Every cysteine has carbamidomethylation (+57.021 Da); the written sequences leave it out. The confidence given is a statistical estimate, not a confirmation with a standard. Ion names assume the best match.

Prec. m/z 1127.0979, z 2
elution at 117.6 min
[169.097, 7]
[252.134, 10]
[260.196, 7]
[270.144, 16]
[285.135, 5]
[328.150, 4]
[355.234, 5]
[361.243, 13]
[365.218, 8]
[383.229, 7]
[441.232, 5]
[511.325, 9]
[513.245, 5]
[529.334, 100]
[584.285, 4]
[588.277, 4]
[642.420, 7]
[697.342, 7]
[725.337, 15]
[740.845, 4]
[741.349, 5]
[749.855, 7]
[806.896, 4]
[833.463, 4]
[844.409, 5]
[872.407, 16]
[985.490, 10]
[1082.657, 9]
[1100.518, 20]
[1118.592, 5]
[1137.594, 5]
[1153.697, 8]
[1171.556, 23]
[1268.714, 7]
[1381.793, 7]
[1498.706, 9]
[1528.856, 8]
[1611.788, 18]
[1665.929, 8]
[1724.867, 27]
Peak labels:
- 260.196: y2 +LK
- 361.243: y3 +T
- 529.334: y5 +PA
- 642.420: y6 +I
- 1082.657: y10
- 1153.697: y11 +A
- 1268.714: y12 +D
- 1381.793: y13 +L
- 1528.856: y14 +F
- 1665.929: y15 +H
- 833.463: y15++
- 588.277: b6
- 725.337: b7 +H
- 872.407: b8 +F
- 985.490: b9 +L
- 1100.518: b10 +D
- 1171.556: b11 +A
- 1498.706: b14 +PTE
- 749.855: b14++
- 1611.788: b15 +L
- 1724.867: b16 +I
- 511.325: y5-H2O
- 740.845: b14-H2O++
- 697.342: a7
- 844.409: a8
- 1118.592: precursor-NH3++
- 169.097: internal AP
- 252.134: internal APT-H2O
- 270.144: internal APT
- 285.135: internal HF
- 328.150: internal PTE
- 383.229: internal IPAT
- 441.232: internal PTEL
- 513.245: internal HFLD
- 741.349: b14-H2O++ M+1
Candidates, best first:
* LASCGVHFLDAPTELIPATLK (99%)
Modifications: only the fixed ones | Calculated mass: 2252.1875 Da | Matched intensity: 94% | Bonds covered: 11 of 20 | Protein's organism: Ruegeria pomeroyi | Observed mass: 2252.181 Da

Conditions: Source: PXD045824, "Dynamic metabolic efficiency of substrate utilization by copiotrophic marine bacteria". Species listed for the study: Alteromonas macleodii and Ruegeria pomeroyi DSS-3. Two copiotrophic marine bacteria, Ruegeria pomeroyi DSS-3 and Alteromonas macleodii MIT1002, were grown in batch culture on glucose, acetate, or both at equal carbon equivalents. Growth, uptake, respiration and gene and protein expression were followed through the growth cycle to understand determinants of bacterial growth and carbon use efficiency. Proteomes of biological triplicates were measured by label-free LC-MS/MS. Sample details: strain: DSS-3; material: cells; medium: glucose + acetate. Cleavage enzyme: trypsin. Measured on Orbitrap Fusion.